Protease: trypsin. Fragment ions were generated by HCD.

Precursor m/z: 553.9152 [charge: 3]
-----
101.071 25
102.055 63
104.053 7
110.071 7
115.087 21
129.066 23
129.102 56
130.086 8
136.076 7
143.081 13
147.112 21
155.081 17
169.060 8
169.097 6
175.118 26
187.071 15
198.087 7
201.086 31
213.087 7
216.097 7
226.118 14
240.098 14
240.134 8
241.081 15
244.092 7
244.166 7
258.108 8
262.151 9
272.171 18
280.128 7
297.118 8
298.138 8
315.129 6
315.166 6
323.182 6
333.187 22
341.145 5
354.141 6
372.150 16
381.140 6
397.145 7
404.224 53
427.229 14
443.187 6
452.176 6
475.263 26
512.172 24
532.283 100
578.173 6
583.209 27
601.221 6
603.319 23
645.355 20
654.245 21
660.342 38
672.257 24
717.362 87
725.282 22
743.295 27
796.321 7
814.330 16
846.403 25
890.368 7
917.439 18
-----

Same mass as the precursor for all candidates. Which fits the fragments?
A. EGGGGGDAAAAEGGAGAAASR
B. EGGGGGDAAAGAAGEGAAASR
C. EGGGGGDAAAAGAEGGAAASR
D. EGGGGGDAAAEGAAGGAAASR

Chosen: A (EGGGGGDAAAAEGGAGAAASR).

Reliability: 99%
Peak identities: 175.118: y1 | 262.151: y2 | 333.187: y3 | 404.224: y4 | 475.263: y5 | 532.283: y6 | 603.319: y7 | 660.342: y8 | 717.362: y9 | 846.403: y10 | 917.439: y11 | 187.071: b2 | 244.092: b3 | 601.221: b8 | 672.257: b9 | 743.295: b10 | 814.330: b11 | 169.060: b2-H2O | 397.145: b6-H2O | 512.172: b7-H2O | 583.209: b8-H2O | 654.245: b9-H2O | 725.282: b10-H2O | 796.321: b11-H2O | 102.055: a1 | 216.097: a3 | 101.071: int GA-CO | 115.087: int AA-CO | 129.066: int GA | 143.081: int AA | 201.086: int AE | 258.108: int DAA | 315.129: int GDAA